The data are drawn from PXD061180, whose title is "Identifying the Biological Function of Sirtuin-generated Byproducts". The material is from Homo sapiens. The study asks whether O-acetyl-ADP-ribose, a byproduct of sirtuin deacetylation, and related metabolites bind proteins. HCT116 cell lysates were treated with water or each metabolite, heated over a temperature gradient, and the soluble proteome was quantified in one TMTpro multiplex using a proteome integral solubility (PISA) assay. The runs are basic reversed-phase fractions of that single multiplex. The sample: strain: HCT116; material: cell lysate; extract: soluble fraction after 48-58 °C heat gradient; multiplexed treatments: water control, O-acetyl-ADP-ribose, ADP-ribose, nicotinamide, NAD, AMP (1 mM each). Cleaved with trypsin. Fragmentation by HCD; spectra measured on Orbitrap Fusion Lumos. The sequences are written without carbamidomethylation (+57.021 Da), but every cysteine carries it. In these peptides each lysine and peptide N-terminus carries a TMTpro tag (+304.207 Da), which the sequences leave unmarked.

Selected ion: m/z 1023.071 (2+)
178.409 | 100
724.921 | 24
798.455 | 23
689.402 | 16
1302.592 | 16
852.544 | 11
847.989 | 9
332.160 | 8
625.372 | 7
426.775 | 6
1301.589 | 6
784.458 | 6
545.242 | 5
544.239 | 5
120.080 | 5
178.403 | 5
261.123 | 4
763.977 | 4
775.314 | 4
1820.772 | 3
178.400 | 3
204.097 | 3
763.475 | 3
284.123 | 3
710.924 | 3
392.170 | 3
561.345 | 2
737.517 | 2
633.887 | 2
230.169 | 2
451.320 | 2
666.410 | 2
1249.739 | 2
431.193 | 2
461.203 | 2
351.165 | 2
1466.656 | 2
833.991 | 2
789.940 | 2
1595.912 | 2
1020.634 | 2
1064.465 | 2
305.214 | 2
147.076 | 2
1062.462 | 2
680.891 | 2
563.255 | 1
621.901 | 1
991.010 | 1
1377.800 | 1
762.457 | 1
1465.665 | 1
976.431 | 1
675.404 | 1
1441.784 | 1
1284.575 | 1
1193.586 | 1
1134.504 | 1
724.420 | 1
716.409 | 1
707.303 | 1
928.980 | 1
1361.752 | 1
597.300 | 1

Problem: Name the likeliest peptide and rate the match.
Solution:
1. KDPATQQAFVFGQ (99%)

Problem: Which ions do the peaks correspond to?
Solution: 120.080 (imm. F) | 147.076 (y1) | 204.097 (y2) | 284.123 (int. DPA) | 305.214 (whole tag) | 351.165 (y3) | 597.300 (y5) | 625.372 (b6++) | 680.891 (b7-NH3++) | 689.402 (b7++) | 716.409 (b8-NH3++) | 724.921 (b8++) | 737.517 (b1) | 789.940 (b9-NH3++) | 798.455 (b9++) | 847.989 (b10++) | 852.544 (b2) | 1020.634 (b4) | 1193.586 (y11) | 1249.739 (b6) | 1377.800 (b7) | 1595.912 (b9)

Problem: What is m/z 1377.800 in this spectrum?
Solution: The m/z 1377.800 peak is b7, meaning the first 7 residues (KDPATQQ), charge 1+.

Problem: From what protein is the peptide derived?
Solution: Ran-binding protein 3 (RANBP3, Q9H6Z4), residues 252 to 264.

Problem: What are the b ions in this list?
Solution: b1, b2, b4, b6, b7, b8, b9 and b10.

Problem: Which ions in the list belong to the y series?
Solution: y1, y2, y3, y5 and y11.